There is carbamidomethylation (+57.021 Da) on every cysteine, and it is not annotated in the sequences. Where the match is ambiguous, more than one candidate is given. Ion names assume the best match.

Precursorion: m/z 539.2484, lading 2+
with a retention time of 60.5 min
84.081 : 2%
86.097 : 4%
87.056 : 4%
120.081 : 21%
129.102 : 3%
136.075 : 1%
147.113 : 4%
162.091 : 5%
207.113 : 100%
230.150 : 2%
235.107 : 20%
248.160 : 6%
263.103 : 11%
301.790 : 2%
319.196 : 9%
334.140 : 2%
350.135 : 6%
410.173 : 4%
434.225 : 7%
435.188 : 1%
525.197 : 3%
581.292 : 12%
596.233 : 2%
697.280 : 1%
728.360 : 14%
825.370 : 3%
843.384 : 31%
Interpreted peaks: 147.113: y1 +K; 248.160: y2 +T; 319.196: y3 +A; 434.225: y4 +D; 581.292: y5 +F; 728.360: y6 +F; 843.384: y7 +D; 235.107: b2 +SF; 350.135: b3 +D; 129.102: y1-H2O; 230.150: y2-H2O; 825.370: y7-H2O; 207.113: a2; 263.103: internal-FD; 334.140: internal-FDA; 410.173: internal-FDF; 435.188: internal-FDAT; 525.197: internal-DFFD; 84.081: immonium K-NH3; 120.081: immonium F
Peptide candidates:
1. SFDFFDATK (99%)
Modified residues: none
Elemental formula: C51H68N10O16
Monoisotopic mass: 1076.4815 Da
Error: +0.7 ppm
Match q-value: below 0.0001
Source protein: E3 ubiquitin-protein ligase PEP5 (SMACR_04158, A0A8S8ZQ59)
Neutral mass: 1076.482 Da
Stretches of unproven order: S1-F2

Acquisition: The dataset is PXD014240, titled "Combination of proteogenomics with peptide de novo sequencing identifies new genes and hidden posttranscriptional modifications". Sample origin: Sordaria macrospora. The proteins were cleaved with trypsin.